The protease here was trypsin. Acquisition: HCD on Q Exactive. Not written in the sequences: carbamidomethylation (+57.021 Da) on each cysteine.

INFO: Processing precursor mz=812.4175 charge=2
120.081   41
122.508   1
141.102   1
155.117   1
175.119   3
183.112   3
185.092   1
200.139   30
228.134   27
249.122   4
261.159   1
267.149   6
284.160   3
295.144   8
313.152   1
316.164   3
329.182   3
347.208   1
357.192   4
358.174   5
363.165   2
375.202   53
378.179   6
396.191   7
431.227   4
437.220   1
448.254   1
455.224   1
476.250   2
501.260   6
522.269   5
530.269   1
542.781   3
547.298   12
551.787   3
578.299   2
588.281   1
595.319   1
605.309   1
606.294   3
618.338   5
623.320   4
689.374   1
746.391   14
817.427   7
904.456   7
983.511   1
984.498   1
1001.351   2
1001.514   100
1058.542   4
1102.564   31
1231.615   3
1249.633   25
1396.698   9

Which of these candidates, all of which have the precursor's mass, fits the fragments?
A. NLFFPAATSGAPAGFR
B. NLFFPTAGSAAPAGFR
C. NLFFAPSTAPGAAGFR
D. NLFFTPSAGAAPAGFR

Answer: D

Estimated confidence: confident
Peak annotations: 175.119: y1+ | 547.298: y5+ | 618.338: y6+ | 689.374: y7+ | 746.391: y8+ | 817.427: y9+ | 904.456: y10+ | 1001.514: y11+ | 501.260: y11++ | 1102.564: y12+ | 551.787: y12++ | 1249.633: y13+ | 1396.698: y14+ | 228.134: b2+ | 375.202: b3+ | 522.269: b4+ | 623.320: b5+ | 530.269: y5-NH3+ | 983.511: y11-H2O+ | 984.498: y11-NH3+ | 542.781: y12-H2O++ | 1231.615: y13-H2O+ | 357.192: b3-H2O+ | 358.174: b3-NH3+ | 605.309: b5-H2O+ | 606.294: b5-NH3+ | 200.139: a2+ | 347.208: a3+ | 595.319: a5+ | 185.092: int(PS) | 249.122: int(FT) | 261.159: int(LF) | 267.149: int(FF-CO) | 295.144: int(FF) | 313.152: int(PSAG) | 378.179: int(FFT-H2O) | 396.191: int(FFT) | 455.224: int(PSAGAA) | 120.081: immonium F